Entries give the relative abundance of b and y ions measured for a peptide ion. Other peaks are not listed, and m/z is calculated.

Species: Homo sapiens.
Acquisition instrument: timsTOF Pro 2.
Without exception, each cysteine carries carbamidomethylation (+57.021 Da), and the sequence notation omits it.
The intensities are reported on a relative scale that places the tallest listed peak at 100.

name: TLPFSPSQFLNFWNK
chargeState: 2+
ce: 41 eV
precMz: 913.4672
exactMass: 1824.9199
(261.156,48%) y2
(312.192,68%) b3
(447.235,47%) y3
(459.260,78%) b4
(546.292,61%) b5
(594.303,61%) y4
(708.346,33%) y5
(730.377,55%) b7
(821.430,61%) y6
(968.499,100%) y7
(1118.588,35%) b10
(1183.589,38%) y9
(1232.631,59%) b11
(1280.642,96%) y10
(1367.674,35%) y11
(1514.743,58%) y12
(1611.795,18%) y13
END

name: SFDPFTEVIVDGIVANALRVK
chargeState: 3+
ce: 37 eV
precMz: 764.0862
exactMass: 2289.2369
(235.108,44%) b2
(350.135,52%) b3
(402.282,53%) y3
(435.780,48%) y8++
(447.187,34%) b4
(515.366,44%) y4
(520.832,75%) y10++
(586.404,42%) y5
(594.256,49%) b5
(627.880,57%) y12++
(684.422,61%) y13++
(695.304,61%) b6
(700.446,69%) y6
(733.956,59%) y14++
(771.484,67%) y7
(798.478,61%) y15++
(849.001,43%) y16++
(870.552,32%) y8
(922.536,54%) y17++
(923.415,34%) b8
(971.062,79%) y18++
(983.636,51%) y9
(1028.575,100%) y19++
(1036.499,35%) b9
(1040.657,81%) y10
(1155.684,34%) y11
(1254.753,39%) y12
(1307.615,11%) b12
(1367.837,24%) y13
(1466.905,11%) y14
(1595.948,20%) y15
END

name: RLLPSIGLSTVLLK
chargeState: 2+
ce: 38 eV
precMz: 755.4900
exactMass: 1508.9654
(260.197,44%) y2
(373.281,61%) y3
(383.277,32%) b3
(472.349,59%) y4
(660.429,76%) y6
(737.467,14%) b7
(830.535,100%) y8
(850.551,57%) b8
(937.583,44%) b9
(1038.631,29%) b10
(1127.703,6%) y11
(1137.699,42%) b11
(1250.783,30%) b12
(1363.867,47%) b13
END

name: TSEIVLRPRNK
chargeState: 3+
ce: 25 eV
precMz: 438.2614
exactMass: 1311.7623
(392.251,29%) y6++
(431.214,18%) b4
(441.785,31%) y7++
(498.327,31%) y8++
(514.310,40%) y4
(562.849,100%) y9++
(606.365,29%) y10++
(783.495,24%) y6
(882.563,9%) y7
END

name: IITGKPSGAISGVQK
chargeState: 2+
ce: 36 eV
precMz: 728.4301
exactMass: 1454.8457
(227.175,100%) b2
(328.223,79%) b3
(513.340,69%) b5
(518.293,94%) y5
(610.392,78%) b6
(759.436,76%) y8
(846.468,81%) y9
(938.567,76%) b10
(943.521,70%) y10
(1025.599,66%) b11
(1309.747,23%) b14
END

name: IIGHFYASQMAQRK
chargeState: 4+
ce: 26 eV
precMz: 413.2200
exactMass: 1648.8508
(431.272,59%) y3
(460.243,100%) y8++
(502.310,70%) y4
(541.774,86%) y9++
(615.308,69%) y10++
(633.350,92%) y5
(731.388,56%) b6
(761.409,46%) y6
(848.441,89%) y7
(919.478,78%) y8
(1082.541,60%) y9
END